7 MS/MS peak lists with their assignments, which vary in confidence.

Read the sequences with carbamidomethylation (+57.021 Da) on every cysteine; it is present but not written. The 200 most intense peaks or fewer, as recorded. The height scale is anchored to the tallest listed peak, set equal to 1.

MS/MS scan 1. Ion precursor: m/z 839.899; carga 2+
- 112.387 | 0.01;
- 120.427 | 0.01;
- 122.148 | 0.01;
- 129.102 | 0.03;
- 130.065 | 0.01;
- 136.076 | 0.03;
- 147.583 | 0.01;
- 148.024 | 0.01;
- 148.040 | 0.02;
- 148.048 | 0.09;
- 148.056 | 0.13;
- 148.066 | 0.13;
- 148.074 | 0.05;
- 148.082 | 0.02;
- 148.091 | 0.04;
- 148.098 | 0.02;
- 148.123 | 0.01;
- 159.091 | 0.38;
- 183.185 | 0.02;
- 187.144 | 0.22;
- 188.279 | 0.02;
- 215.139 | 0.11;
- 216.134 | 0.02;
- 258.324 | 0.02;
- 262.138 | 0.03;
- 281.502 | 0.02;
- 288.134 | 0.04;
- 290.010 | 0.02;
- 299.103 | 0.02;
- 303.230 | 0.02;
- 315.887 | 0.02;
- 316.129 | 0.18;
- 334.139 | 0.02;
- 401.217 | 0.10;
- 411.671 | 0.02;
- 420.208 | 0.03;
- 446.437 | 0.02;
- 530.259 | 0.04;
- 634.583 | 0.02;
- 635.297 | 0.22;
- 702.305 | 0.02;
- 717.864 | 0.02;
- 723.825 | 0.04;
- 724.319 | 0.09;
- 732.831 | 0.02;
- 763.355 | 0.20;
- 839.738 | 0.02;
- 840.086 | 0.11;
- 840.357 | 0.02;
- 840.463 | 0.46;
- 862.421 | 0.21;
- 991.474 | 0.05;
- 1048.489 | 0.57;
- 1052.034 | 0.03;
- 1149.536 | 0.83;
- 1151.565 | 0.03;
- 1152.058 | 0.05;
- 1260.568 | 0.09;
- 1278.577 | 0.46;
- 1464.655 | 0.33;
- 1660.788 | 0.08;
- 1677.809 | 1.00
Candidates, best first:
* TLWETGEVQSQSAS[Formyl]K, 65%
* TLWETGEVQSQS[Formyl]ASK, 20%
The doubt is over which residue is modified.
From protein: Lymphocyte-specific protein 1 (Lsp1, P19973); Protein's organism: Mus musculus
Peaks accounted for, taking the likeliest candidate:
262.138,y2
420.208,y4
635.297,y6
763.355,y7
862.421,y8
991.474,y9
1048.489,y10
1149.536,y11
1278.577,y12
1464.655,y13
732.831,y13²⁺
215.139,b2
401.217,b3
530.259,b4
129.102,y1-H2O
1260.568,y12-H2O
723.825,y13-H2O²⁺
724.319,y13-NH3²⁺
187.144,a2
288.134,internal WE-CO
316.129,internal WE
159.091,imm W

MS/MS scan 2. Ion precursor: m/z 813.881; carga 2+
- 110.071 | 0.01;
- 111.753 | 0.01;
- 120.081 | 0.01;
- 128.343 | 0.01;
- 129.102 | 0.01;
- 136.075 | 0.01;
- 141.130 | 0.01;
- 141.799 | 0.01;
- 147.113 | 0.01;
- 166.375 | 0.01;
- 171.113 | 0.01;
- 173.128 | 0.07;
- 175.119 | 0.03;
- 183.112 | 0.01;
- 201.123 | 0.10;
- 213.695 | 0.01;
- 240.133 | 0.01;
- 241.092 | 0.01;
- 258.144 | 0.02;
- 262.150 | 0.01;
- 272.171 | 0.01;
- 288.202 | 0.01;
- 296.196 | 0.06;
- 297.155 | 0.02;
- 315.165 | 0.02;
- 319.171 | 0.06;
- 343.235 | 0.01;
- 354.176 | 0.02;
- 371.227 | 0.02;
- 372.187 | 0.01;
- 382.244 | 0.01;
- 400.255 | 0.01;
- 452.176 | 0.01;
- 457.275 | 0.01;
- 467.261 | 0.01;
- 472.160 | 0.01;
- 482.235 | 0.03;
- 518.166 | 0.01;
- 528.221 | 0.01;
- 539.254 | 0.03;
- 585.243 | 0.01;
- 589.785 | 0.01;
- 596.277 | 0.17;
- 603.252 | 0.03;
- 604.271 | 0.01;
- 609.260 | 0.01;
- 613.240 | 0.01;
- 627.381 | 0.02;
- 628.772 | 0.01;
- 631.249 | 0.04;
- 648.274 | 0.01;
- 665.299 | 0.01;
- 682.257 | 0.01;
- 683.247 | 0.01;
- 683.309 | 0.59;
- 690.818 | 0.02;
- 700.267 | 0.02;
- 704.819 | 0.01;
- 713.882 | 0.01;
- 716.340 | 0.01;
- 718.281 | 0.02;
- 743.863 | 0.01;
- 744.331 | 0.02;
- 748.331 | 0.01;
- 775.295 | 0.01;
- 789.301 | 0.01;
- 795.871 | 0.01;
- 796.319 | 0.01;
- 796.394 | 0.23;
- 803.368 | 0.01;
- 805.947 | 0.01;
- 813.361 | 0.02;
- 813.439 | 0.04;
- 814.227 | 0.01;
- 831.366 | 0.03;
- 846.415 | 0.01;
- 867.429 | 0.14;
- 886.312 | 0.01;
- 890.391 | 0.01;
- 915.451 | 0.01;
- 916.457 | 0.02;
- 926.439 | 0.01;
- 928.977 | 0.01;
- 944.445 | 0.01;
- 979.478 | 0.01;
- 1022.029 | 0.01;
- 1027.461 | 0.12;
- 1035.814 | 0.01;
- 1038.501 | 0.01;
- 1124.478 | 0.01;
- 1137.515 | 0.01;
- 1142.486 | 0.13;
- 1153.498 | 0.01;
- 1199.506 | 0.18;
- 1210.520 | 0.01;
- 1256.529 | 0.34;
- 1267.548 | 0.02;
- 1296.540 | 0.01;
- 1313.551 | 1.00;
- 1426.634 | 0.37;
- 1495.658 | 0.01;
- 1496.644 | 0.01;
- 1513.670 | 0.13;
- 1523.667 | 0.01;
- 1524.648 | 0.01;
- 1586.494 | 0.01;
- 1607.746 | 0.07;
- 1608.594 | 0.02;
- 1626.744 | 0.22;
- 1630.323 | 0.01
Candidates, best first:
* ISIGGGS[Formyl]CAISGGYGSR, 90%
Explained intensity: 87%
Peaks accounted for:
175.119,y1
262.150,y2
319.171,y3
482.235,y4
539.254,y5
596.277,y6
683.309,y7
796.394,y8
867.429,y9
1027.461,y10
1142.486,y11
1199.506,y12
1256.529,y13
628.772,y13²⁺
1313.551,y14
1426.634,y15
1513.670,y16
201.123,b2
371.227,b4
831.366,b9
944.445,b10
665.299,y7-H2O
1124.478,y11-H2O
648.274,y14-H2O²⁺
704.819,y15-H2O²⁺
1495.658,y16-H2O
748.331,y16-H2O²⁺
183.112,b2-H2O
296.196,b3-H2O
467.261,b6-H2O
926.439,b10-H2O
173.128,a2
343.235,a4
803.368,a9
916.457,a10
1626.744,p
171.113,internal IG
240.133,internal SIG-H2O
258.144,internal SIG
315.165,internal SIGG
136.075,imm Y

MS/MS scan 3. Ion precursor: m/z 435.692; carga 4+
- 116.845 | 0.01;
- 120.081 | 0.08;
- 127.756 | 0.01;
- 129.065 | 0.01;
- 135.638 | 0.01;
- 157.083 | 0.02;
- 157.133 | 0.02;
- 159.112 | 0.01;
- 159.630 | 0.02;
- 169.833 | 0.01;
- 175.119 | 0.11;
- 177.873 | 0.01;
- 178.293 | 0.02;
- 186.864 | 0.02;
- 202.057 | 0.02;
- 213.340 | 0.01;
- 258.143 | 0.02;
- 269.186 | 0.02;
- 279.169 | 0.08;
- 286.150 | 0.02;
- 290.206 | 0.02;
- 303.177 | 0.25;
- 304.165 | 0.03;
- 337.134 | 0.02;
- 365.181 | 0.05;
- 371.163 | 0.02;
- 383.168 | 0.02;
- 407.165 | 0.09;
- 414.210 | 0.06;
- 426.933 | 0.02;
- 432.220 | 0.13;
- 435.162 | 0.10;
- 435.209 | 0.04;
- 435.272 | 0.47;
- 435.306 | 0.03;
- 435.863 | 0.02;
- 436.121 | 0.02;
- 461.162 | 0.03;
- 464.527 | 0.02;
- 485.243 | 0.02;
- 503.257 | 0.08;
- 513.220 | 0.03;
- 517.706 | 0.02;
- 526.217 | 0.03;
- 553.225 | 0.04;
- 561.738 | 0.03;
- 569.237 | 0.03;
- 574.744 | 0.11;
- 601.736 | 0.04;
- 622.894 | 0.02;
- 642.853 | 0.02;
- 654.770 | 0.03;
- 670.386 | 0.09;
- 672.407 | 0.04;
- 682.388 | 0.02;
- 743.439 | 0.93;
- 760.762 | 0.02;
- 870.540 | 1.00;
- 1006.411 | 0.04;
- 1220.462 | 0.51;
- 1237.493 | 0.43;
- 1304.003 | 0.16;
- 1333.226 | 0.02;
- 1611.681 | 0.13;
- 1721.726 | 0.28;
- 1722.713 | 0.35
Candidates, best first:
* QCANLQNAIADAEQR, carrying a calcium ion in place of two protons (+37.947 Da) at an undetermined site, 40%
Peaks accounted for:
175.119,y1
303.177,y2
432.220,y3
503.257,y4
513.220,y9²⁺
1611.681,y14
1237.493,b11
286.150,y2-NH3
414.210,y3-H2O
485.243,y4-H2O
1220.462,b11-NH3

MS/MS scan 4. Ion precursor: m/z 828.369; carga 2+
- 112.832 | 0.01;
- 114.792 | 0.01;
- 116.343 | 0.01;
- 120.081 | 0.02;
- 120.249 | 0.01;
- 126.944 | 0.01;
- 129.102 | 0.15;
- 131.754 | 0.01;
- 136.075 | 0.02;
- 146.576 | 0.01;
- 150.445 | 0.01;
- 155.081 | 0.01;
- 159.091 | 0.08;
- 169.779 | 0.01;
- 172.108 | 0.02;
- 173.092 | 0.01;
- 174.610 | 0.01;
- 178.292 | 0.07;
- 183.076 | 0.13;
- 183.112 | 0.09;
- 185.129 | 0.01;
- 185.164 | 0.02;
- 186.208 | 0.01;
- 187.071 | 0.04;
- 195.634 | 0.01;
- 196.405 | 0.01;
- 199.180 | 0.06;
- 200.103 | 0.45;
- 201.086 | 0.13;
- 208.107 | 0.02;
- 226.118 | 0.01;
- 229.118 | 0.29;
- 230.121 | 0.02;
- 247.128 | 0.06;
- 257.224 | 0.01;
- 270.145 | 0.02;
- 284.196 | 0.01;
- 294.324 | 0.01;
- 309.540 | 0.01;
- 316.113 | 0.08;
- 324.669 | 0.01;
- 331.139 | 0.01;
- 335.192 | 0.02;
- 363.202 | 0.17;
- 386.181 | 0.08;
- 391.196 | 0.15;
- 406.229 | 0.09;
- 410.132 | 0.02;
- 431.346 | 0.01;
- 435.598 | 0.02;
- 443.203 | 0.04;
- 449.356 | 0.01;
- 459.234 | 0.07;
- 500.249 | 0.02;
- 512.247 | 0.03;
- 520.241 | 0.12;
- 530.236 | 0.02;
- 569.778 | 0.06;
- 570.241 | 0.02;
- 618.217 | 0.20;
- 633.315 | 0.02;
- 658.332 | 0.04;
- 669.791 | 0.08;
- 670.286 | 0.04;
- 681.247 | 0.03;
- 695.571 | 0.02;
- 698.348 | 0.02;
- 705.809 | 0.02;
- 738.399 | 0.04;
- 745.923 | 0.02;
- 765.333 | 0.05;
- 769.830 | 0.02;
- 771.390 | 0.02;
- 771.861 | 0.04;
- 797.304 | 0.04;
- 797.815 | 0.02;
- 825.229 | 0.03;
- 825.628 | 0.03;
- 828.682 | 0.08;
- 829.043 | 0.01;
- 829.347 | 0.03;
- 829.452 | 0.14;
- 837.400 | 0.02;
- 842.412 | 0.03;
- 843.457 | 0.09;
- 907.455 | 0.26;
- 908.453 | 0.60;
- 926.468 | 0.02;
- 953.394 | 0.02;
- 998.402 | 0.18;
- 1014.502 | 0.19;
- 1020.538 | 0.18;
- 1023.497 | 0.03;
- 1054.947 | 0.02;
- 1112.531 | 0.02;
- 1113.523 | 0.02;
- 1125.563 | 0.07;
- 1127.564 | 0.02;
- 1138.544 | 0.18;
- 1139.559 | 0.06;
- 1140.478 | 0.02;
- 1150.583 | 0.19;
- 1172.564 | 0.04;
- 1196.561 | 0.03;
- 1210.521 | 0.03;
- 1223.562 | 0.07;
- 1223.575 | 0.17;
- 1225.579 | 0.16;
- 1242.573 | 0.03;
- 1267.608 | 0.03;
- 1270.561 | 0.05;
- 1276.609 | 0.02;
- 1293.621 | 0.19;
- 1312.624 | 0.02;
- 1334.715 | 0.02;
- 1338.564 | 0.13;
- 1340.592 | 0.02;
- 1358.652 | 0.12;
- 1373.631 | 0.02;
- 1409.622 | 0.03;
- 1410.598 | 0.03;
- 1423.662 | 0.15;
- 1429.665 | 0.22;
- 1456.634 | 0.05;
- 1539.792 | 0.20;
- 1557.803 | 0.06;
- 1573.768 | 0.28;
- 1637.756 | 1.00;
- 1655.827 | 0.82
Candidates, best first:
* AQWGSKPST[Phospho]SLDAEV, 65%
* AQWGSKPSTS[Phospho]LDAEV, 25%
* AQWGSKPS[Phospho]TSLDAEV, 5%
The doubt is over which residue is modified.
From protein: Ladinin-1 (Lad1, P57016); Protein's organism: Mus musculus
Peaks accounted for, taking the likeliest candidate:
247.128,y2
633.315,y6
998.402,y9
1270.561,y12
1456.634,y13
200.103,b2
386.181,b3
443.203,b4
530.236,b5
658.332,b6
842.412,b8
1223.562,b11
1338.564,b12
669.791,b12²⁺
1409.622,b13
769.830,b14²⁺
229.118,y2-H2O
1172.564,y12-H3PO4
1358.652,y13-H3PO4
183.076,b2-NH3
1125.563,b11-H3PO4
172.108,a2
316.113,internal DAE
331.139,internal WGS
459.234,internal WGSK
681.247,internal PST[Phospho]SLD
159.091,imm W
230.121,y2-H2O iso1

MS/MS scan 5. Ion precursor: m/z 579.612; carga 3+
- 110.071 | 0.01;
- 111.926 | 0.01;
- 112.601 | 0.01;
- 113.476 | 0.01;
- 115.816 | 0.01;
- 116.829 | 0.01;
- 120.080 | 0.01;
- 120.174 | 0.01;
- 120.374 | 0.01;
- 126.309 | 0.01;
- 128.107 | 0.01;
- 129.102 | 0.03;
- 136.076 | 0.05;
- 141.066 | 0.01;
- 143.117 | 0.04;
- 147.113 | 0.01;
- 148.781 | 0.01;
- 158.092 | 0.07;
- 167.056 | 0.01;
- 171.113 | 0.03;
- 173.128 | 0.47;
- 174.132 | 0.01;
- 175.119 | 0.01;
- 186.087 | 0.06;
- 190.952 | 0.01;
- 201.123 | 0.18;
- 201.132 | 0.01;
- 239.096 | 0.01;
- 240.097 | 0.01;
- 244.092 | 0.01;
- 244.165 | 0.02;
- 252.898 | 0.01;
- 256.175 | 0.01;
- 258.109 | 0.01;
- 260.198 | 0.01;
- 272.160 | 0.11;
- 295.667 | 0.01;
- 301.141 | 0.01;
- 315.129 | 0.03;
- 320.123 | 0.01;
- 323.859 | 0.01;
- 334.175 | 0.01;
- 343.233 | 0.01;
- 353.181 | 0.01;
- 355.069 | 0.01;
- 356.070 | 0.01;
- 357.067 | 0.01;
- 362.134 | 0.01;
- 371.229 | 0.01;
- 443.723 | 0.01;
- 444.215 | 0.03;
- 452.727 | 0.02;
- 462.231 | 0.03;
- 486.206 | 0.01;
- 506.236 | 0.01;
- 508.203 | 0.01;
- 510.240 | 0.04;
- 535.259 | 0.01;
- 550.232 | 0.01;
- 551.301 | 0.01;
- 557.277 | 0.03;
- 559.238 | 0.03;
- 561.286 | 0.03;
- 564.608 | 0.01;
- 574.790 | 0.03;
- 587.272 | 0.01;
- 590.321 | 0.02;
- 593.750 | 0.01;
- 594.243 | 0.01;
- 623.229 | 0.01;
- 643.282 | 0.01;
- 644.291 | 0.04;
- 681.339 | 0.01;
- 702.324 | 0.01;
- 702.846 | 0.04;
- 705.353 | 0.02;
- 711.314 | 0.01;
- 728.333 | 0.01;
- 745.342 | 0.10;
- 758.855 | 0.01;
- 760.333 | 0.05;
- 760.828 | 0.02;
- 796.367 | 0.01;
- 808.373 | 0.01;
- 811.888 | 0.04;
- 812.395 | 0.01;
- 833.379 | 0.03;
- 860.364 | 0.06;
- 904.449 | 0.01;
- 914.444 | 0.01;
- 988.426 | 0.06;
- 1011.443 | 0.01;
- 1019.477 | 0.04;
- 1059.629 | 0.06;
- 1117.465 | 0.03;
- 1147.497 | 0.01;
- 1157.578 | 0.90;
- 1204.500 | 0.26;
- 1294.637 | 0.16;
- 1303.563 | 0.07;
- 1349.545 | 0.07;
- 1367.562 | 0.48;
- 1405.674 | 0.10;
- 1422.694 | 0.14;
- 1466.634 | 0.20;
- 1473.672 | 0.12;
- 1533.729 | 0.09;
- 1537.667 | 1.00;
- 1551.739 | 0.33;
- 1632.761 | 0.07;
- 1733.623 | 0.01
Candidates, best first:
* NAEQFKDQADKAS[Formyl]TR, 45%
* NAEQFKDQADKAST[Formyl]R, 40%
The doubt is over which residue is modified.
From protein: Myosin-9 (Myh9, Q8VDD5); Protein's organism: Mus musculus
Peaks accounted for, taking the likeliest candidate:
175.119,y1
462.231,y4
590.321,y5
295.667,y5²⁺
705.353,y6
353.181,y6²⁺
904.449,y8
452.727,y8²⁺
1019.477,y9
510.240,y9²⁺
1294.637,y11
1422.694,y12
1551.739,y13
811.888,y14²⁺
186.087,b2
315.129,b3
833.379,b7
1147.497,b10
444.215,y4-H2O
443.723,y8-H2O²⁺
1405.674,y12-NH3
702.846,y12-H2O²⁺
1533.729,y13-H2O
158.092,a2
120.080,imm F
812.395,y14²⁺ iso1

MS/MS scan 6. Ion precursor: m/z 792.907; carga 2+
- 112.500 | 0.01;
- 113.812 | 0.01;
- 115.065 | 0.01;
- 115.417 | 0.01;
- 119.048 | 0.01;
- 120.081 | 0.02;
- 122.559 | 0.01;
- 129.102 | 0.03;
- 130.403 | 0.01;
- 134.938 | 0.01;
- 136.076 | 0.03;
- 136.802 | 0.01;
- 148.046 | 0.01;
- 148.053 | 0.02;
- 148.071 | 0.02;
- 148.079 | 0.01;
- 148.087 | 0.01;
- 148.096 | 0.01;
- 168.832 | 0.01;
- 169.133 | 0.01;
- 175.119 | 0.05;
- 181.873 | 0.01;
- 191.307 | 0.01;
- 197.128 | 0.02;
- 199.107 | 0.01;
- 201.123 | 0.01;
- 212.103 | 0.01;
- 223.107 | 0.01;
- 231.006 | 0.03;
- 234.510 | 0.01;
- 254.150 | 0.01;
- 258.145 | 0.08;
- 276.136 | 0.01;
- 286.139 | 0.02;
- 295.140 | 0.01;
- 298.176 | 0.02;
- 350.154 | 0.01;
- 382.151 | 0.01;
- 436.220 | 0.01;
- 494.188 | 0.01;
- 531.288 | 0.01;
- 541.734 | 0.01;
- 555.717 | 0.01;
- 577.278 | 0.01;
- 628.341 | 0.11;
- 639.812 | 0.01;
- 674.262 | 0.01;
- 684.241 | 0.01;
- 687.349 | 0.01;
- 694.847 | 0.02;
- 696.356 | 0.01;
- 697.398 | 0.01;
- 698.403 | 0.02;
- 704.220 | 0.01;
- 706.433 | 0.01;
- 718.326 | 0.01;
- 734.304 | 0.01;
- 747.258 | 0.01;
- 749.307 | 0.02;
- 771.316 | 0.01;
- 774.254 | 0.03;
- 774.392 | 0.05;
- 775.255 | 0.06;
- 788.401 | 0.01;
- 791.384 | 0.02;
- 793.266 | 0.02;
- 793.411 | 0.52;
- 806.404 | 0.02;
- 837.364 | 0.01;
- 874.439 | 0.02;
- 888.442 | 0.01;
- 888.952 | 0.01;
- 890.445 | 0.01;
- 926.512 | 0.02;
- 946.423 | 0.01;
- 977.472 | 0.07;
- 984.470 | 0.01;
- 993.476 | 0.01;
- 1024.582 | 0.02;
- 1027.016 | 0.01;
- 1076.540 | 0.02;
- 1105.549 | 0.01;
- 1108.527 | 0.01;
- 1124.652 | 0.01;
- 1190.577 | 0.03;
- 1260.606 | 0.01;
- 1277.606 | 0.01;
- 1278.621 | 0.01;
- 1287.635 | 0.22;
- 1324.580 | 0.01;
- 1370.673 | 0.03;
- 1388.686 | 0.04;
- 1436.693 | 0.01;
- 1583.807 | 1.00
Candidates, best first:
* VPTPNVSVVDLT[Formyl]CR, 85%
Explained intensity: 18%
Peaks accounted for:
175.119,y1
577.278,y4
890.445,y7
977.472,y8
1076.540,y9
1190.577,y10
1287.635,y11
1388.686,y12
694.847,y12²⁺
197.128,b2
298.176,b3
1370.673,y12-H2O
169.133,a2

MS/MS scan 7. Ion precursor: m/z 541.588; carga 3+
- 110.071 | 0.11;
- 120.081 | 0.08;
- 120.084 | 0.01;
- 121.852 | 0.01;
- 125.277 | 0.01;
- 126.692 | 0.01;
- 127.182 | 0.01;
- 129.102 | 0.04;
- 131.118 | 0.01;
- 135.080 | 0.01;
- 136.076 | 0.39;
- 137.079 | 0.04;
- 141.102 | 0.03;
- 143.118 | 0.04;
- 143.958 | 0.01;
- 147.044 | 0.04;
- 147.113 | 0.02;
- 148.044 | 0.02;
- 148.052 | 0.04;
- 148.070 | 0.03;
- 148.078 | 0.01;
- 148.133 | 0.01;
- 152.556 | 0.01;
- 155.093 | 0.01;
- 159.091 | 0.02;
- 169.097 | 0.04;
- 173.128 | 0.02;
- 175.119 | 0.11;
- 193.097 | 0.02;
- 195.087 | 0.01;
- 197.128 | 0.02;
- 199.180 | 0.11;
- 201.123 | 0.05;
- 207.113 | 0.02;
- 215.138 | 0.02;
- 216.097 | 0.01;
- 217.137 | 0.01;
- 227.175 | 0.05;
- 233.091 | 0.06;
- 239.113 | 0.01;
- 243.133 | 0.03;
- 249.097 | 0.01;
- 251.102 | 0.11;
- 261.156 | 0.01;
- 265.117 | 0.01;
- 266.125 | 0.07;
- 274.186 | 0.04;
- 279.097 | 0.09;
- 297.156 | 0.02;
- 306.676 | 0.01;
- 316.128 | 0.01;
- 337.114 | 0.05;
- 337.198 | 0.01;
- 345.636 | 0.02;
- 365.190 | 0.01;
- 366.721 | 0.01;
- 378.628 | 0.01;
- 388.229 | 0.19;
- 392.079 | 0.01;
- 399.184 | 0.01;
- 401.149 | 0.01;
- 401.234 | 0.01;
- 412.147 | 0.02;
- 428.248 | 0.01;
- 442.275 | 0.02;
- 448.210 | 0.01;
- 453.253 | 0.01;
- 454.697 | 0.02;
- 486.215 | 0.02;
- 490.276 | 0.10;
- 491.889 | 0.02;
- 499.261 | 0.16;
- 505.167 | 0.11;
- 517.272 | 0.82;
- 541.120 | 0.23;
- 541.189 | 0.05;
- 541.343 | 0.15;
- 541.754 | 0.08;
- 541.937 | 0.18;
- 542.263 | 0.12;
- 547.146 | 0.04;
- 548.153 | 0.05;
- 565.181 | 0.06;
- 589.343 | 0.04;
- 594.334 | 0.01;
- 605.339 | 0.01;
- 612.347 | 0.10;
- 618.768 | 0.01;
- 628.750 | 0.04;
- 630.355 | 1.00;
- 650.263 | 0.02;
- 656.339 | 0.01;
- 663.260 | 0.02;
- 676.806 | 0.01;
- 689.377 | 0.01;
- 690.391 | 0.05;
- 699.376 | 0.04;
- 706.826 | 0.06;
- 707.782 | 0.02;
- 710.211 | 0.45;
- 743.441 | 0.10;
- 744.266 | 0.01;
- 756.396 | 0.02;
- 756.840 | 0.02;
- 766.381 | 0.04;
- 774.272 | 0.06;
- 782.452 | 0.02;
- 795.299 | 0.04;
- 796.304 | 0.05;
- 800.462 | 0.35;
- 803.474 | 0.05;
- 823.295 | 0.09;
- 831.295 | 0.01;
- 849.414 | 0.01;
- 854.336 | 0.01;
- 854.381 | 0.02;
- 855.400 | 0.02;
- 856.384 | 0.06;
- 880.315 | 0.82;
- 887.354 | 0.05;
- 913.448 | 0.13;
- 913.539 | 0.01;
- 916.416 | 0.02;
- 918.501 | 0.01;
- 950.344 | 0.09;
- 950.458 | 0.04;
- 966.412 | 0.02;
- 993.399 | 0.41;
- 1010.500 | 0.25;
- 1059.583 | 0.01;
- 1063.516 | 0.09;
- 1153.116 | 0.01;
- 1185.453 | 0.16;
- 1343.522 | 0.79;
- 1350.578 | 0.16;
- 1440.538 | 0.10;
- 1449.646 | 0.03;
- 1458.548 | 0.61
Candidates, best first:
* HQVEYLGLLENVR plus an iron(III) ion in place of three protons (+52.911 Da), site not determined, 90%
Peaks accounted for:
175.119,y1
274.186,y2
388.229,y3
517.272,y4
630.355,y5
743.441,y6
800.462,y7
913.539,y8
266.125,b2
365.190,b3
547.146,b4
710.211,b5
823.295,b6
412.147,b6²⁺
880.315,b7
993.399,b8
499.261,y4-H2O
612.347,y5-H2O
306.676,y5-H2O²⁺
782.452,y7-H2O
1059.583,y9-NH3
249.097,b2-NH3
337.198,a3
795.299,a6
199.180,internal LL-CO
215.138,internal LE-CO
227.175,internal LL
243.133,internal LE
110.071,imm H
136.076,imm Y
137.079,imm Y iso1

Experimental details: The origin of the sample is Mus musculus. Proteolysis was carried out with trypsin. Instrument used: Orbitrap Fusion Lumos. Note that fragments of known charge are reported as if singly charged.